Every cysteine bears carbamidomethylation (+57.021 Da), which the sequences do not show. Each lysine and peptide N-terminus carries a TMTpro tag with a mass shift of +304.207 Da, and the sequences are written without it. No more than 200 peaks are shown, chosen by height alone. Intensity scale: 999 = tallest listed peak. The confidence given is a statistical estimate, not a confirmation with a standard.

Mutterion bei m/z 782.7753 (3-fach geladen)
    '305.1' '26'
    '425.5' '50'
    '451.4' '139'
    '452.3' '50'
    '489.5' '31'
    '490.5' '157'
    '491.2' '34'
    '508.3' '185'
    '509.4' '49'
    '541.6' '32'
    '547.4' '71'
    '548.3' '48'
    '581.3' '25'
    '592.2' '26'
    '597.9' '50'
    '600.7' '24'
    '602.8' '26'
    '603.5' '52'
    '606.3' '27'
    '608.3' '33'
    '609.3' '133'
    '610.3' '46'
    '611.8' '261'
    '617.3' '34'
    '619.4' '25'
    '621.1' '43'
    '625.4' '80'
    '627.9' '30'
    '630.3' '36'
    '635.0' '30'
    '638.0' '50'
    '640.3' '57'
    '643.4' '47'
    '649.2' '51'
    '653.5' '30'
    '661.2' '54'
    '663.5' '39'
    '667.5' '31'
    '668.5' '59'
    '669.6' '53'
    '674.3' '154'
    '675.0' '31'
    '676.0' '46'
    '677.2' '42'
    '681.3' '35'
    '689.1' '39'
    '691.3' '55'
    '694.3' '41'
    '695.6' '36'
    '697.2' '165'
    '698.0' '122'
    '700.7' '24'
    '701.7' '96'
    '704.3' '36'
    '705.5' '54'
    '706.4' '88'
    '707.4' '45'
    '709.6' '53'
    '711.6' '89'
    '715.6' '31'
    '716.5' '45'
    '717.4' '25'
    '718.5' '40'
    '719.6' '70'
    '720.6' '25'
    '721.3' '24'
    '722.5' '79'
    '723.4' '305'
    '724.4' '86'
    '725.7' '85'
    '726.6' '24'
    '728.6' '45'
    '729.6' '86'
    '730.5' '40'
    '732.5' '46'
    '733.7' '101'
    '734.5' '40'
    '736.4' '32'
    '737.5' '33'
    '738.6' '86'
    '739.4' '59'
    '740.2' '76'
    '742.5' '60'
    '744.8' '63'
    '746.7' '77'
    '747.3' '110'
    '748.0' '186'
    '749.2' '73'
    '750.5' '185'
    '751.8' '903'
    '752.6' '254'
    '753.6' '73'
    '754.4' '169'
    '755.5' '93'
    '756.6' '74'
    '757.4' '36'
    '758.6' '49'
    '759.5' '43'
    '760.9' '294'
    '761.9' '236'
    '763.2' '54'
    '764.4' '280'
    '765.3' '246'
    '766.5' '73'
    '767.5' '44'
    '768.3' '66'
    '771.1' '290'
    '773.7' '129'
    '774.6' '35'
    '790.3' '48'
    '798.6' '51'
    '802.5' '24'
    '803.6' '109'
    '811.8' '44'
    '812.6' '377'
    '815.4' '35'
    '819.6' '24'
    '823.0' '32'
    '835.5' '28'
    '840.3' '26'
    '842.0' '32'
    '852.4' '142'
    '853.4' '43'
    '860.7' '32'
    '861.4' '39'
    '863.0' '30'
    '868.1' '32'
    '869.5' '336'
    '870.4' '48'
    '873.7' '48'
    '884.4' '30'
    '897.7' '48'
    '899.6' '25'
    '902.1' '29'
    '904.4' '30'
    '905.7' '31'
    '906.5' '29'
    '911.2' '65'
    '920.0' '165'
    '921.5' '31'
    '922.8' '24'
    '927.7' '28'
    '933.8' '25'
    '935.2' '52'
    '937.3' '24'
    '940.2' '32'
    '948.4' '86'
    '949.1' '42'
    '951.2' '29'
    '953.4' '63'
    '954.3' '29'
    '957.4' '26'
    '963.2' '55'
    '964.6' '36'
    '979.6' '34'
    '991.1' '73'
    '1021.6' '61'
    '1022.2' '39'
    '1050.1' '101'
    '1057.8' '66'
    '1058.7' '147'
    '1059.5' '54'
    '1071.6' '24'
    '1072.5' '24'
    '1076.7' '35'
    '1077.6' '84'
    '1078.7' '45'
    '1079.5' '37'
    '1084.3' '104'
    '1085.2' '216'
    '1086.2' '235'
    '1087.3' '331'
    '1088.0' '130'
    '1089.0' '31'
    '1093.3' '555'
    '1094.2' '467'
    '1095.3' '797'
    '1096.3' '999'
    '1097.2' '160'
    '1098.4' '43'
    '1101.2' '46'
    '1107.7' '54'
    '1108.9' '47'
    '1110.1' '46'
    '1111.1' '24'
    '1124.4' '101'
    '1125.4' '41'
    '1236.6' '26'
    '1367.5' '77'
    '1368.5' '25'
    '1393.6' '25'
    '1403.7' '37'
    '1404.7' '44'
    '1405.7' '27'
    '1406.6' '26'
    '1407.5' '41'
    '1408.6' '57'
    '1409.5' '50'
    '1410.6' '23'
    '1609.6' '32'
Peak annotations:
451.4 → y1
452.3 → y1 isotope
490.5 → b3^2+
508.3 → y2
509.4 → y2 isotope
609.3 → y3
610.3 → y3 isotope
611.8 → b5^2+
697.2 → b7^2+
706.4 → y4-NH3
707.4 → y4-NH3 isotope
723.4 → y4
724.4 → y4 isotope
737.5 → b1
748.0 → b8^2+
803.6 → b9-H2O^2+
812.6 → b9^2+
852.4 → y5
853.4 → y5 isotope
869.5 → b10^2+
920.0 → b11^2+
948.4 → b12^2+
953.4 → y6
954.3 → y6 isotope
979.6 → b3
1124.4 → y8
1125.4 → y8 isotope
Potential peptides: {"KLENEGNTENTGK": 0.99}
Modifications: only the fixed ones | Theoretical neutral mass: 2345.3008 Da | Precursor mass error: +1.4 ppm | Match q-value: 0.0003 | Protein match: Transcription elongation factor A protein-like 2 (TCEAL2, Q9H3H9) | Protein positions: 40-52 | Protein's organism: Homo sapiens | Observed mass: 2345.304 Da

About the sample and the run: Sample origin: Homo sapiens. Conditions of this sample: material: retina (macular punch inferior to fovea); mixed in multiplex: post-mortem interval 12 h and 18 h, 7 donors; fraction: high pH fraction 23% acetonitrile. The protease used was trypsin. The fragmentation method was CID, and the measurements were made on Orbitrap Eclipse. MS2 resolution: low (0.5 m/z tolerance).